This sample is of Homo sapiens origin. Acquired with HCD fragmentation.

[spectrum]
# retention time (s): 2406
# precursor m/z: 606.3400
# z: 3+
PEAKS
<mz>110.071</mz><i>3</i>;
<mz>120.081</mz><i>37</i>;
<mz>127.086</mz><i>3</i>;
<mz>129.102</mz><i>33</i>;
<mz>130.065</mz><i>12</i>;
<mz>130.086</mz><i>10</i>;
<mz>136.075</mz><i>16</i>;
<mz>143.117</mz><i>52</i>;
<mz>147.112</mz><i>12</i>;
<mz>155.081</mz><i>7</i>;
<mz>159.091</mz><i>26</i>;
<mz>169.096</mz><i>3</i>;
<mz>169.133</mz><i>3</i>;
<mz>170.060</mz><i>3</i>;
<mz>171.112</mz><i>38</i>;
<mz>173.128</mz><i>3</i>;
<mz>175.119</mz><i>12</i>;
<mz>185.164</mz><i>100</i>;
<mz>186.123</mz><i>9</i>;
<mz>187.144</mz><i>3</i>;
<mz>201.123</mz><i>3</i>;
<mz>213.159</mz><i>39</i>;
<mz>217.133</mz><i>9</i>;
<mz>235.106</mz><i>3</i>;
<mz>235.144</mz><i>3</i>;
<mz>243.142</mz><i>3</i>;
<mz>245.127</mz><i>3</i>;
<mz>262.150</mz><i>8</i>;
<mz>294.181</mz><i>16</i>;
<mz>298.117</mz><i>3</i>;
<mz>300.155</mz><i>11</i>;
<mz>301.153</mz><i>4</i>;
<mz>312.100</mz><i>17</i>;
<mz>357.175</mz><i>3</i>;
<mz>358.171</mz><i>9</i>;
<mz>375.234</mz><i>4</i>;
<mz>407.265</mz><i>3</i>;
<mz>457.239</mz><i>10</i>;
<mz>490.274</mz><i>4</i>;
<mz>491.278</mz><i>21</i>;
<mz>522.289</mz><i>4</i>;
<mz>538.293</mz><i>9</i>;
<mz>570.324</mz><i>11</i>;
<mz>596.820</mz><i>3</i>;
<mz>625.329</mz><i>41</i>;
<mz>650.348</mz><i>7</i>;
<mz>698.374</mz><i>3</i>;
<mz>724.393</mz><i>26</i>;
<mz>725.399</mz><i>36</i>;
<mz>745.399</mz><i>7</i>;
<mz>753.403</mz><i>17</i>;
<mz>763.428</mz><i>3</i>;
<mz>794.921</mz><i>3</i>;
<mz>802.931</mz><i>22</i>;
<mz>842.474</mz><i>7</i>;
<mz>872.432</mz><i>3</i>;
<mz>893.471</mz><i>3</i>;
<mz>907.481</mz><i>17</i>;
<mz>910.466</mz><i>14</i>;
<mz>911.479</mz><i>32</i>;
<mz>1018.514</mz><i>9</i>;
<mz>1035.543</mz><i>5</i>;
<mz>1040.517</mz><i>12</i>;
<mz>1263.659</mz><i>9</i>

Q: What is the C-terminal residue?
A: K, that is, lysine.

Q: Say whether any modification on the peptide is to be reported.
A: No.

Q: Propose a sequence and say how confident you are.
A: VIVGGKDIQGSLQDIFK (confidence 0.90)

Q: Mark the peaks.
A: 120.08 -> imm F, 129.10 -> y1-H2O, 130.09 -> y1-NH3, 147.11 -> y1, 185.16 -> a2, 213.16 -> b2, 294.18 -> y2, 357.18 -> internal-DIQ, 358.17 -> internal-GGKD, 407.27 -> y3, 522.29 -> y4, 650.35 -> y5, 753.40 -> y14^2, 763.43 -> y6, 802.93 -> y15^2, 907.48 -> y8, 1018.51 -> y9-NH3, 1035.54 -> y9, 1263.66 -> y11

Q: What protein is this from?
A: Cadherin-13 (CDH13, P55290), residues 110 to 126.